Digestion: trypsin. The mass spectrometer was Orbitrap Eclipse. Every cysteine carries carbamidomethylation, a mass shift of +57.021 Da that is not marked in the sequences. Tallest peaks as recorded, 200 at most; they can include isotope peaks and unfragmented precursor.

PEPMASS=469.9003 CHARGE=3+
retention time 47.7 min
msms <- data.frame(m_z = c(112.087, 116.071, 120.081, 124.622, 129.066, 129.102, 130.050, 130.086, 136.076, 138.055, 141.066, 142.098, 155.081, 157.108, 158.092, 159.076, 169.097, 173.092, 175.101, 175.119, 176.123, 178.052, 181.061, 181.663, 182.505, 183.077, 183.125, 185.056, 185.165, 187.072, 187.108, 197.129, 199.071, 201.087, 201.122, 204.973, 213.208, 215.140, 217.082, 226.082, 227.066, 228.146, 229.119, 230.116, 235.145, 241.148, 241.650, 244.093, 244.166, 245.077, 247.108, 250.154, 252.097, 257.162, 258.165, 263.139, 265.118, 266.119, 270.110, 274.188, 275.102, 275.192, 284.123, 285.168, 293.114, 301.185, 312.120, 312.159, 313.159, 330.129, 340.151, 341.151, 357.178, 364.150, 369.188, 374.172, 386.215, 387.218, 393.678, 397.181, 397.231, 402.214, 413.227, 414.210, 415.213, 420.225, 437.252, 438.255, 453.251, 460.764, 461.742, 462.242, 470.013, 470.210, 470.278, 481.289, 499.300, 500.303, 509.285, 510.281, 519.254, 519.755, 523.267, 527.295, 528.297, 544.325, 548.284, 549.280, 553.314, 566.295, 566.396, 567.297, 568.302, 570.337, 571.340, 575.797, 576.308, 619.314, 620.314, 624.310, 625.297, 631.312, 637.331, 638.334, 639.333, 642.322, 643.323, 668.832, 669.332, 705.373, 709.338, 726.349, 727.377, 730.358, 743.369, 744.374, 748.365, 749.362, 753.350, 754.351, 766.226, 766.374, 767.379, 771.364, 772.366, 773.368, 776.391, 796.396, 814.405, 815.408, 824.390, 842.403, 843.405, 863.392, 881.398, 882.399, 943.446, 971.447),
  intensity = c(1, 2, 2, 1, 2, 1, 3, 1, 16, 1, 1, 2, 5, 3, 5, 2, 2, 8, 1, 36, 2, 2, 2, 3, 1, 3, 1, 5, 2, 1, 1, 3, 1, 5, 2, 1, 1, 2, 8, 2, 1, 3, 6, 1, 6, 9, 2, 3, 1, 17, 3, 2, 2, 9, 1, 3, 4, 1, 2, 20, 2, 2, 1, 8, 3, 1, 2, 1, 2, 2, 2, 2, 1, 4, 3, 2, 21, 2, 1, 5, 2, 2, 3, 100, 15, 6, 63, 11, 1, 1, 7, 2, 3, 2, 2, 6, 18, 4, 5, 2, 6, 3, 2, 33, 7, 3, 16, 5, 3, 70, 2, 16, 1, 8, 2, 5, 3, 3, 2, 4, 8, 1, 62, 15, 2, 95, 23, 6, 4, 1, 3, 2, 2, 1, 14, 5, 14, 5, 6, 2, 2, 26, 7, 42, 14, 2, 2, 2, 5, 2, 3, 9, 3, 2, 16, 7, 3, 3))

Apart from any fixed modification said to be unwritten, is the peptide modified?
None.

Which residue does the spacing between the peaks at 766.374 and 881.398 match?
The gap equals 115.024 and corresponds to aspartate (D), which has a residue mass of 115.027.

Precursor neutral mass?
Computed: 1406.679 Da. Method: (m/z − 1.00728) × 3.

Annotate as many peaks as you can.
y1 +R = 175.12 | y2 +V = 274.19 | y3 +Y = 437.25 | y4 +E = 566.30 | y5 +A = 637.33 | y6 +E = 766.37 | y7 +D = 881.40 | b2 +RA = 228.15 | b3 +G = 285.17 | b4 +E = 414.21 | b5 +I = 527.30 | b6 +D = 642.32 | b7 +E = 771.36 | b8 +A = 842.40 | b9 +E = 971.45 | y1-18 = 157.11 | y1-17 = 158.09 | y2-17 = 257.16 | y3-17 = 420.23 | y4-18 = 548.28 | y6-18 = 748.37 | y7-18 = 863.39 | b4-17 = 397.18 | b5-18 = 509.29 | b6-18 = 624.31 | b6-17 = 625.30 | b7-18 = 753.35 | b8-18 = 824.39 | a4 = 386.22 | a5 = 499.30 | a7 = 743.37 | a8 = 814.41 | a9 = 943.45 | int. AG = 129.07 | int. GE-28 = 159.08 | int. EA-28 = 173.09 | int. EA-18 = 183.08 | int. GE = 187.07 | int. EA = 201.09 | int. ID-28 = 201.12 | int. DE-28 = 217.08 | int. DE-18 = 227.07 | int. ID = 229.12 | int. YV-28 = 235.15 | int. DE = 245.08 | int. YV = 263.14 | int. EY-28 = 265.12 | int. EY-18 = 275.10 | int. EY = 293.11 | int. EAE-18 = 312.12 | int. EAE = 330.13 | int. AEY = 364.15 | imm R-17 = 112.09 | imm Y = 136.08 | y1 M+1 = 176.12 | y2-17 M+1 = 258.17 | int. EY-28 M+1 = 266.12 | y2 M+1 = 275.19 | a4 M+1 = 387.22 | b4 M+1 = 415.21 | y3 M+1 = 438.26 | a5 M+1 = 500.30 | b5 M+1 = 528.30 | y4 M+1 = 567.30 | y4 M+2 = 568.30 | y5 M+1 = 638.33 | y5 M+2 = 639.33 | b6 M+1 = 643.32 | a7 M+1 = 744.37 | y6-18 M+1 = 749.36 | b7-18 M+1 = 754.35 | y6 M+1 = 767.38 | b7 M+1 = 772.37 | b7 M+2 = 773.37 | a8 M+1 = 815.41 | b8 M+1 = 843.41 | y7 M+1 = 882.40

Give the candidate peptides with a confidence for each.
RAGEIDEAEYVR
Confidence in the match: 0.99
Also possible: none